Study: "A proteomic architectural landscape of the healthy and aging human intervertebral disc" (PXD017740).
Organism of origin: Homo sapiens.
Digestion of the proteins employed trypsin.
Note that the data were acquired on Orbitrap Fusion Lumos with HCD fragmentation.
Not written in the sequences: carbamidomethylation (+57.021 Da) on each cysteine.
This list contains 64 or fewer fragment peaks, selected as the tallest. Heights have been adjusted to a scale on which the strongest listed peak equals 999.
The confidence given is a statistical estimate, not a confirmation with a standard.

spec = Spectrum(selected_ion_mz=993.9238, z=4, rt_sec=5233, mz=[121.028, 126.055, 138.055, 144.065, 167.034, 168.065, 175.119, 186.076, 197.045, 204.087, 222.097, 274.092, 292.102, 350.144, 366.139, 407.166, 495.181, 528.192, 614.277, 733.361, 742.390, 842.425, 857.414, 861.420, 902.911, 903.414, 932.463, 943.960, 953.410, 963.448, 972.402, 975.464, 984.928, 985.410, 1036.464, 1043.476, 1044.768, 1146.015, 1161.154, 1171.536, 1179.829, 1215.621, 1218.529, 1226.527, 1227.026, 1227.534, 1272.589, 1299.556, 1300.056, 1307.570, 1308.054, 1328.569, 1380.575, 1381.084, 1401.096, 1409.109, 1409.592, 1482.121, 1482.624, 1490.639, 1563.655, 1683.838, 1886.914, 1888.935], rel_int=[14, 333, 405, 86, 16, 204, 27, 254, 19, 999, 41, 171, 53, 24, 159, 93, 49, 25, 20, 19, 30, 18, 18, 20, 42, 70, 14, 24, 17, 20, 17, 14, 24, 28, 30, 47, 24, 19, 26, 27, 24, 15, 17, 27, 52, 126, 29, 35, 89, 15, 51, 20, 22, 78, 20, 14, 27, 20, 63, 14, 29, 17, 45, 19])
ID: LANLTQGEDQYYLR, glycosylated (about 2288 Da of glycan, composition uncertain), taking the precursor as the M+1 isotope peak, probability 0.90
Precursor neutral mass: 3971.666 Da
Peaks accounted for:
mz,ion
204.087,ox HexNAc
138.055,ox HexNAc fragment
186.076,ox HexNAc-H2O
168.065,ox HexNAc-2H2O
274.092,ox NeuAc-H2O
366.139,ox HexHexNAc
144.065,ox HexNAc fragment
292.102,ox NeuAc
1043.476,y8
1886.914,Y1
742.390,y5
1272.589,y10
1171.536,y9
175.119,y1
528.192,ox Hex2HexNAc
943.960,Y1(2+)
857.414,y6
842.425,Y0(2+)
1683.838,Y0